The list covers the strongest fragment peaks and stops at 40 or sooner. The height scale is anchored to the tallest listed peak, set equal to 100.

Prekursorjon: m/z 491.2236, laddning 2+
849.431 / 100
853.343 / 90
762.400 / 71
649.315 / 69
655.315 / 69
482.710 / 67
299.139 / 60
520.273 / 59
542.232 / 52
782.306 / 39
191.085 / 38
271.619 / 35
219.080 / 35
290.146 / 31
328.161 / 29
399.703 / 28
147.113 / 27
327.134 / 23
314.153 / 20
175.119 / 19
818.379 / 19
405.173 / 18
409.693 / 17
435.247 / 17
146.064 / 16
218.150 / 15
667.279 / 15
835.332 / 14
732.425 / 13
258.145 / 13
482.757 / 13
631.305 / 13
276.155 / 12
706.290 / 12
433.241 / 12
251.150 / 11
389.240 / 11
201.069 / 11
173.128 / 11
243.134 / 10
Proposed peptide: KADC[Methylthio]ELEK (confidence 0.98)
Modified residues: methylthio (MMTS) blocking on C4
Calculated mass: 980.4307 Da
Mass error: +2.0 ppm
Intensity explained: 24%
Bond coverage: 6 of 7
Protein's organism: Mus musculus
Precursor neutral mass: 980.433 Da
Assignments:
ion	m/z
y1	147.113
y2-H2O	258.145
y2	276.155
y3	389.240
p-NH3(2+)	482.710
y5	667.279
b6	706.290
y6	782.306
b7	835.332
y7	853.343
Probably mixed in: YYLHDDR/2 at m/z 491.22, with y1 175.119, y2 290.146, b2 327.134, y3 405.173, y4 542.232, y5 655.315, y6 818.379

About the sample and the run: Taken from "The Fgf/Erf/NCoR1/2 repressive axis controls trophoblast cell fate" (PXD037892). Source organism: Mus musculus. Experimental condition: strain: TSGFP trophoblast stem cell line; material: trophoblast stem cells; genotype: Tbl1x-3xFlag overexpression; treatment: PD0325901; dose: 3 µM; extract: anti-FLAG co-immunoprecipitation of nuclear extract, on-bead digest; method: Orbitrap Fusion Lumos. Protease used: trypsin. Fragmentation | HCD.